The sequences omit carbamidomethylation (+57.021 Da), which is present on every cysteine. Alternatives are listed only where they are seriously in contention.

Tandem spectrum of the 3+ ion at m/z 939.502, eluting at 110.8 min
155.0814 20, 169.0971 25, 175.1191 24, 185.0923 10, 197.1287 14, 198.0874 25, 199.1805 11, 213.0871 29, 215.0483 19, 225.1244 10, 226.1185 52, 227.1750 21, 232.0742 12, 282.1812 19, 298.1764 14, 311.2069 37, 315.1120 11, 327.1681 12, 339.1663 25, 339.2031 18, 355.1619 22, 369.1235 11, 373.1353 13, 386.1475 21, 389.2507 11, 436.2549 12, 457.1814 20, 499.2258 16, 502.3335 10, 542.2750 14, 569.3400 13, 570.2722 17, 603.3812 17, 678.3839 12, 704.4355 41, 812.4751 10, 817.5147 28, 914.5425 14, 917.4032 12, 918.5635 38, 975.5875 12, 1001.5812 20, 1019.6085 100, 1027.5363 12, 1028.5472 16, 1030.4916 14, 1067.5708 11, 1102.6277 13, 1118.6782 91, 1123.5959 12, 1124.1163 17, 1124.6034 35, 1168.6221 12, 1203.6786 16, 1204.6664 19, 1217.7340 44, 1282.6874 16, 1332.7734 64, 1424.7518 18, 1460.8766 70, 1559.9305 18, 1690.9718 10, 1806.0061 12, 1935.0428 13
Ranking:
#1 ACGPAILAQEDMVKDVVTTLTTIITR (99%)
PTMs: only the fixed ones
Explained intensity: 63%
Bonds covered: 21 of 25
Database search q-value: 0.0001
From protein: Importin subunit beta-4 (MMYC01_200851, A0A175WGT3)
Residues: 801-826
Taxon: Madurella mycetomatis
Neutral mass: 2815.484 Da
Peaks accounted for: y1 175.1191, y3 389.2507, y4 502.3335, y5 603.3812, y6 704.4355, y7 817.5147, y8 918.5635, y9 1019.6085, y10 1118.6782, y11 1217.7340, y12 1332.7734, y13 1460.8766, y14 1559.9305, y15 1690.9718, y16 1806.0061, y17 1935.0428, y19^2+ 1067.5708, y20^2+ 1124.1163, b2 232.0742, b4 386.1475, b5 457.1814, b6 570.2722, a6 542.2750, int(GP) 155.0814, int(PA) 169.0971, int(IL-28) 199.1805, int(GPA) 226.1185, int(IL) 227.1750, int(PAI) 282.1812, int(CGP) 315.1120, int(GPAI) 339.2031, int(QED) 373.1353

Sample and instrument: Material from Madurella mycetomatis was analysed. Recorded for this sample: strain: MM55; material: mycelia; treatment: iron limitation; time: 7 days; medium: iron-deplete yeast nitrogen base with glucose and glutamine, pH 6.5; extract: SDS lysate, FASP tryptic digest. The digestion used trypsin. Spectra were acquired by HCD fragmentation; the instrument was Q Exactive.